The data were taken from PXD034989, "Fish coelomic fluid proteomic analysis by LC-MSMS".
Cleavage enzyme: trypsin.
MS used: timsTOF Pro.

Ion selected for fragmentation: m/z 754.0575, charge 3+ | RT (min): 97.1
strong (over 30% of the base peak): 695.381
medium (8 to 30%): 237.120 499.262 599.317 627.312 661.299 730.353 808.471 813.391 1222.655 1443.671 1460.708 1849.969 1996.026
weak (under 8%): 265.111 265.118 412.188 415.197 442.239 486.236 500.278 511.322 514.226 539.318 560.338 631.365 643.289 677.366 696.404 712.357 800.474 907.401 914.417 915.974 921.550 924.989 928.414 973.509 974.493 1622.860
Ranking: {"TYFPETWIWDLIPVGHTGK": "99%"}
Theoretical neutral mass: 2259.1364 Da; Share of listed intensity explained: 61%; Measured neutral mass: 2259.151 Da; Residues the ladder does not order: T1-Y2, P4-E5, T6-I8, W9-D10, P13-V14, H16-K19
Identified fragments:
237.120 a2
265.118 b2
412.188 b3
415.197 internal-IWD
442.239 y4
499.262 y5
514.226 internal-PETW
627.312 internal-PETWI
677.366 y7-H2O
695.381 y7
808.471 y8
813.391 internal-PETWIW
907.401 b7-H2O
915.974 y16-H2O++
921.550 y9
924.989 y16++
1222.655 y11
1622.860 y14
1996.026 y17